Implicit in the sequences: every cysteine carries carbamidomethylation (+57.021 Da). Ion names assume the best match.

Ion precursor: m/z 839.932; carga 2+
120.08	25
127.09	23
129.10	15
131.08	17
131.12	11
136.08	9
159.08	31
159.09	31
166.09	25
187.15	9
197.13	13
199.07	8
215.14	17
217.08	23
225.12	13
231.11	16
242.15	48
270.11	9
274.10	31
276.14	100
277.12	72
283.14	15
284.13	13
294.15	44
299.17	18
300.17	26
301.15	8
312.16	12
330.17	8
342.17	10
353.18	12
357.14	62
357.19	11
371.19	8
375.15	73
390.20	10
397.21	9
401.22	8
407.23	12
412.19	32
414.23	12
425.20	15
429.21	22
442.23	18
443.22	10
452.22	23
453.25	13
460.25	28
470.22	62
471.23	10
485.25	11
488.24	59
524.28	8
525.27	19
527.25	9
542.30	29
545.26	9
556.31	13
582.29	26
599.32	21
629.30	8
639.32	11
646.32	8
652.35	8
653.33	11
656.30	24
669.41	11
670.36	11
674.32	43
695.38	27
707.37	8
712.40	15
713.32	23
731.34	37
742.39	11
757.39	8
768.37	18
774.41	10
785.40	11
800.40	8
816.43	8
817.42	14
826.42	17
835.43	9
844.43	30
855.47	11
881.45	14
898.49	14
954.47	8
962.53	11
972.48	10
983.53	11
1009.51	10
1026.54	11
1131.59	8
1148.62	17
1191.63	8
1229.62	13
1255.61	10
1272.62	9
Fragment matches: 166.09 y1+ +F, 294.15 y2+ +Q, 407.23 y3+ +L, 707.37 y5+ +K[Carbamyl]E, 835.43 y6+ +Q, 1191.63 y9+ +WGI, 159.08 b2+ +SA, 274.10 b3+ +D, 375.15 b4+ +T, 488.24 b5+ +L, 674.32 b6+ +W, 731.34 b7+ +G, 844.43 b8+ +I, 972.48 b9+ +Q, 1272.62 b11+ +K[Carbamyl]E, 757.39 b13++ +LQ, 276.14 y2-H2O+, 277.12 y2-NH3+, 390.20 y3-NH3+, 817.42 y6-H2O+, 357.14 b4-H2O+, 470.22 b5-H2O+, 656.30 b6-H2O+, 713.32 b7-H2O+, 826.42 b8-H2O+, 954.47 b9-H2O+, 1255.61 b11-NH3+, 131.08 a2+, 460.25 a5+, 646.32 a6+, 816.43 a8+, 187.15 internal TL-CO, 197.13 internal TL-H2O, 199.07 internal DT-H2O, 215.14 internal TL, 217.08 internal DT, 242.15 internal IQ, 283.14 internal K[Carbamyl]E-H2O, 299.17 internal GIQ, 300.17 internal LW, 301.15 internal K[Carbamyl]E, 312.16 internal DTL-H2O, 330.17 internal DTL, 353.18 internal ELQ-H2O, 357.19 internal LWG, 371.19 internal ELQ, 414.23 internal K[Carbamyl]EL, 429.21 internal QK[Carbamyl]E, 485.25 internal WGIQ, 542.30 internal IQK[Carbamyl]E, 120.08 imm F, 159.09 imm W
Peptide: SADTLWGIQK[Carbamyl]ELQF (90%)
Modifications: carbamylation on K10 | Monoisotopic mass: 1677.8362 Da | Bond coverage: 11 of 13 | Observed mass: 1677.849 Da | Order not shown by the fragments: S1-A2, K10-E11

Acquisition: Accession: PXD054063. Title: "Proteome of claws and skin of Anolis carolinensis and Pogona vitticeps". Species in the dataset: Anolis carolinensis and Pogona vitticeps. The sample: material: back skin. enzyme=trypsin. The fragmentation method was HCD, and the measurements were made on Orbitrap Exploris 480.